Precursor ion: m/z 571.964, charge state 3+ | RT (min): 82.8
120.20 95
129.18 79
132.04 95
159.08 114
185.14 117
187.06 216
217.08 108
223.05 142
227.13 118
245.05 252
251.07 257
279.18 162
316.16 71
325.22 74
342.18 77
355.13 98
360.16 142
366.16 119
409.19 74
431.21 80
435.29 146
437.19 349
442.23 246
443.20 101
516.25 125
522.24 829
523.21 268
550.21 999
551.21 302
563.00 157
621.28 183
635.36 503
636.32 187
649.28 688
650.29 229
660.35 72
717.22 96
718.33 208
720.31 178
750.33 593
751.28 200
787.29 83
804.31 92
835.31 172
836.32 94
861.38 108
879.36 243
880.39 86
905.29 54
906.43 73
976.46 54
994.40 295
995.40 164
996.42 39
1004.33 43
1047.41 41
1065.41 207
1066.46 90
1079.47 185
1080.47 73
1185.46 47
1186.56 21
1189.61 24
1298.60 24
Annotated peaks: y1 +I 132.04; y2 +F 279.18; y3 +R 435.29; y4 +S 522.24; y5 +L 635.36; y6 +D 750.33; y7 +E 879.36; y8 +D 994.40; y9 +A 1065.41; b2 +HL 251.07; b3 +D 366.16; b4 +A 437.19; b5 +L 550.21; b6 +V 649.28; b6^2+ 325.22; b7 +A 720.31; b8 +D 835.31; b10 +ED 1079.47; b13^2+ +LSR 718.33; y7-18 861.38; y7-18^2+ 431.21; y8-18 976.46; y9-18 1047.41; a2 223.05; a6 621.28; y4 isotope 523.21; b5 isotope 551.21; y5 isotope 636.32; b6 isotope 650.29; y6 isotope 751.28; b8 isotope 836.32; y7 isotope 880.39; y8 isotope 995.40; y9 isotope 1066.46; b10 isotope 1080.47
Rank 1: HLDALVADEDLSRFI, probability 0.99
Formula: C76H120N20O25; Theoretical neutral mass: 1712.8733 Da; Matched intensity: 75%; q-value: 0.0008; Neutral mass: 1712.870 Da; Peptide ends: one end was not made by the enzyme; Stretches of unproven order: H1-L2

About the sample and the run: Digested with trypsin. Data were collected with HCD fragmentation on Orbitrap Fusion. Fragments were measured at unit resolution, so match them within 0.5 m/z.